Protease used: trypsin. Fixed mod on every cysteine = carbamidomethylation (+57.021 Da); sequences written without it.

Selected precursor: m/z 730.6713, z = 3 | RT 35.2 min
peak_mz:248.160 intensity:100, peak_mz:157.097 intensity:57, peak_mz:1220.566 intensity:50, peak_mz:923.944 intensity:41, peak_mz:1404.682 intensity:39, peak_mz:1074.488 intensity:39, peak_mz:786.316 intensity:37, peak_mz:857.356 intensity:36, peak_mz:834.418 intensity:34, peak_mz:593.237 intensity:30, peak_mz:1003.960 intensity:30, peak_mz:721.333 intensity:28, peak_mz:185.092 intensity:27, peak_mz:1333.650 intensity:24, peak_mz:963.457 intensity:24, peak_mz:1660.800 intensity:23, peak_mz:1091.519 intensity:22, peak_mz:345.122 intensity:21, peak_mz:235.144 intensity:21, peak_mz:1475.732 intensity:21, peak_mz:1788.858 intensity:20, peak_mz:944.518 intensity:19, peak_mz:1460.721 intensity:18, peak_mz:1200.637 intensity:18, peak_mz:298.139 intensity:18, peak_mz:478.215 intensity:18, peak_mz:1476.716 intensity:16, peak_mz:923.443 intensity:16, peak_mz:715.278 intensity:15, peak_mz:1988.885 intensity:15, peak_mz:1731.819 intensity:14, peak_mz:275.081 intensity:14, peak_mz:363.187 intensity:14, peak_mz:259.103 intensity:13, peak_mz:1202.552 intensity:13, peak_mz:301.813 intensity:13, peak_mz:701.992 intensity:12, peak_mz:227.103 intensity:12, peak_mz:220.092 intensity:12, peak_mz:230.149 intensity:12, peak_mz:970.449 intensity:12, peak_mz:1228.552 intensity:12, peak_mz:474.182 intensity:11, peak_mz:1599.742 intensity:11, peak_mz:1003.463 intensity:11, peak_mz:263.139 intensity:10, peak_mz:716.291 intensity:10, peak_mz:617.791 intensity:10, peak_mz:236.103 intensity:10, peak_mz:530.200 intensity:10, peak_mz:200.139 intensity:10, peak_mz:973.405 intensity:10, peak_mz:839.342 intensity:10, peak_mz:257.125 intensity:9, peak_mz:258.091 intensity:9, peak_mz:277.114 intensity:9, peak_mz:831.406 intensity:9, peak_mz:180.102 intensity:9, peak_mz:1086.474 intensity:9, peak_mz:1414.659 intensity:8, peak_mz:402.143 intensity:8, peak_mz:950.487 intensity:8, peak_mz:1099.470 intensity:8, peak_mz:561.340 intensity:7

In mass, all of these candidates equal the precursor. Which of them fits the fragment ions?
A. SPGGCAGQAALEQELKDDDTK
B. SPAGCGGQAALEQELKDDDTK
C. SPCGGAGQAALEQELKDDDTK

Select C (SPCGGAGQAALEQELKDDDTK). Matched b and y ions stand at 22 for A, 21 for B and 26 for C.

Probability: 0.98
Annotated peaks: a2 157.097, b2 185.092, y2-H2O 230.149, y2 248.160, int(AGQ) 257.125, int(PC) 258.091, int(CGG) 275.081, b3 345.122, y3 363.187, b4 402.143, int(KDDD) 474.182, y4 478.215, b6 530.200, y5 593.237, b8 715.278, y6 721.333, b9 786.316, y7 834.418, b10-H2O 839.342, b10 857.356, y18++ 923.443, y8 963.457, b11 970.449, y19++ 1003.463, y9-NH3 1074.488, y9 1091.519, b12 1099.470, y10-H2O 1202.552, y10 1220.566, y11 1333.650, y12 1404.682, y13 1475.732, y15 1660.800, y16 1731.819, y17 1788.858, y19-NH3 1988.885